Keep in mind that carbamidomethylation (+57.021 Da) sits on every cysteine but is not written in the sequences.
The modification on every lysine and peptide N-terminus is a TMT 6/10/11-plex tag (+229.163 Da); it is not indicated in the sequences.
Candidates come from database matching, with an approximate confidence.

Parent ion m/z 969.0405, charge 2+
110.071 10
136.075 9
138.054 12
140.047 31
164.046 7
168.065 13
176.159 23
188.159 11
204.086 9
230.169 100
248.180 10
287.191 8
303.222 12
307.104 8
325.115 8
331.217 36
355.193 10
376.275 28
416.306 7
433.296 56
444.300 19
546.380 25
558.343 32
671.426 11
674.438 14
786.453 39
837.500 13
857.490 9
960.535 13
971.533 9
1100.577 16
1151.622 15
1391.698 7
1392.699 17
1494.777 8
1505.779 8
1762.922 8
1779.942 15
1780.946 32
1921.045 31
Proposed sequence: TLNLDANEYQIGK
Match confidence: 99%
Calculated monoisotopic mass: 1936.0671 Da
Explained intensity: 61%
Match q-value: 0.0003
Stretches of unproven order: none
Identified fragments:
m/z 376.28: y1
m/z 433.30: y2
m/z 546.38: y3
m/z 674.44: y4
m/z 837.50: y5
m/z 1151.62: y8
m/z 331.22: b1
m/z 444.30: b2
m/z 558.34: b3
m/z 671.43: b4
m/z 786.45: b5
m/z 857.49: b6
m/z 971.53: b7
m/z 1100.58: b8
m/z 1391.70: b10
m/z 303.22: a1
m/z 416.31: a2
m/z 136.08: imm Y
m/z 230.17: intact tag

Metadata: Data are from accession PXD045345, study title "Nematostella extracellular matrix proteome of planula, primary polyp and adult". The origin of the sample is Nematostella vectensis. Experimental condition: material: decellularized mesoglea (extracellular matrix). The protease here was trypsin. MS instrument: Q Exactive.